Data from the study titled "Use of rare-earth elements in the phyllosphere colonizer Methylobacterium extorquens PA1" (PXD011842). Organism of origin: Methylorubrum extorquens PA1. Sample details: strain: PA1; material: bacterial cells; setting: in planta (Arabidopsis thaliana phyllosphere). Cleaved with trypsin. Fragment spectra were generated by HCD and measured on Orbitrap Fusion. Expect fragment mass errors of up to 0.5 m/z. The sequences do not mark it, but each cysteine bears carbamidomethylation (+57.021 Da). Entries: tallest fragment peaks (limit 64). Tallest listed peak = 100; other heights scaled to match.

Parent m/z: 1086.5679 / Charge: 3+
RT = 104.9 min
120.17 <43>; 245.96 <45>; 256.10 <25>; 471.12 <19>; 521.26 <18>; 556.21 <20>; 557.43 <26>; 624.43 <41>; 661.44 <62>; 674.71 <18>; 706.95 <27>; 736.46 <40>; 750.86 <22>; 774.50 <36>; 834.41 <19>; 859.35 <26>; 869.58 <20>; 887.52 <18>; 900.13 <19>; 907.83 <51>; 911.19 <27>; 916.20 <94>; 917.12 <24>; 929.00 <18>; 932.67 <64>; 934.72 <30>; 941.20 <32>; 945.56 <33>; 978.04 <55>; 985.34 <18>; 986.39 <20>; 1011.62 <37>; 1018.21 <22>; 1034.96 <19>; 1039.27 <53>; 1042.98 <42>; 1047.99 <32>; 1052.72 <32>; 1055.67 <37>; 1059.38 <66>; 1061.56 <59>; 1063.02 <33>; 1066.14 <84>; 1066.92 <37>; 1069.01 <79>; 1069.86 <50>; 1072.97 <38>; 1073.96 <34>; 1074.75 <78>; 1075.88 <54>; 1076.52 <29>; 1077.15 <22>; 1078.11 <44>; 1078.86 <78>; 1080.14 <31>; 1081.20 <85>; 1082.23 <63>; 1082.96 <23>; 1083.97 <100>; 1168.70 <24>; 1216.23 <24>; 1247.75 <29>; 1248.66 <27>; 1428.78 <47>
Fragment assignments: y2 245.96, y6 661.44, y7 774.50, y9 932.67, y10 1061.56, y11 1247.75, y11++ 624.43, y18++ 916.20, y5-NH3 557.43, F immonium 120.17, y11 13C 1248.66
Match: KVFGSTEGTIFLFPASGTGIWESALSNTLAR [0.90]
Elemental formula: C149H229N37O45; Calculated monoisotopic mass: 3256.6768 Da; Error: +1.5 ppm; Share of listed intensity explained: 21%; From protein: Serine--glyoxylate aminotransferase (KEC54_10185, A0AAX3WMZ9); Location: 53-83; Taxon: Methylorubrum extorquens; Stretches of unproven order: K1-F13, P14-I20, S23-A24, S26-L29, A30-R31